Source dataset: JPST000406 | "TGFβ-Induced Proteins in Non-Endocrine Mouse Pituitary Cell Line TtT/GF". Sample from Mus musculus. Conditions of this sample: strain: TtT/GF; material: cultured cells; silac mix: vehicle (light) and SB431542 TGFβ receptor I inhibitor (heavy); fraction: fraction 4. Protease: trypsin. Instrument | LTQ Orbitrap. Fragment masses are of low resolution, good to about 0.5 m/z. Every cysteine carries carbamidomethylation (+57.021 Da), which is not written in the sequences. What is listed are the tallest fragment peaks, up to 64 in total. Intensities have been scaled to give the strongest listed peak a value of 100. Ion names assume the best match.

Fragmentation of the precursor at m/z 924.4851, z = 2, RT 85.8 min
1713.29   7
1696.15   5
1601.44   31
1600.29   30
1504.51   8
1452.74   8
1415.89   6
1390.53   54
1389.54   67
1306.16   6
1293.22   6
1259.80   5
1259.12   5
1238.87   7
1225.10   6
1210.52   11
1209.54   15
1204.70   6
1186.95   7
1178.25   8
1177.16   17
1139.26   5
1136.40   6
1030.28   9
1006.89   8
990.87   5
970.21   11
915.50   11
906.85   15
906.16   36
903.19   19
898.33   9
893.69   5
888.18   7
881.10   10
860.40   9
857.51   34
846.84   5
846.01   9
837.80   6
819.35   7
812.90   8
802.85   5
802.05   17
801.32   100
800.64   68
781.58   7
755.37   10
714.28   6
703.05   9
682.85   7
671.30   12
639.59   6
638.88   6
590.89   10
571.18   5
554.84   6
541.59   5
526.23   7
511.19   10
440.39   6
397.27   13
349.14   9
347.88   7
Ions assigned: [(397.27, "y3"), (526.23, "y4"), (1030.28, "y8"), (1389.54, "y11"), (800.64, "y13^2+"), (857.51, "y14^2+"), (671.30, "b6"), (1209.54, "b10"), (915.50, "prec-H2O^2+"), (1210.52, "b10 isotope"), (1390.53, "y11 isotope")]
ID: K[Label:13C(6)]IPNPDFFEDLEPFK[Label:13C(6)]
Certainty: 0.99
Elemental formula: C76[13C]12H126N18O25
Theoretical neutral mass: 1846.9544 Da
Mass error: +0.7 ppm
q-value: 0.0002
Species: Mus musculus
Measured neutral mass: 1846.956 Da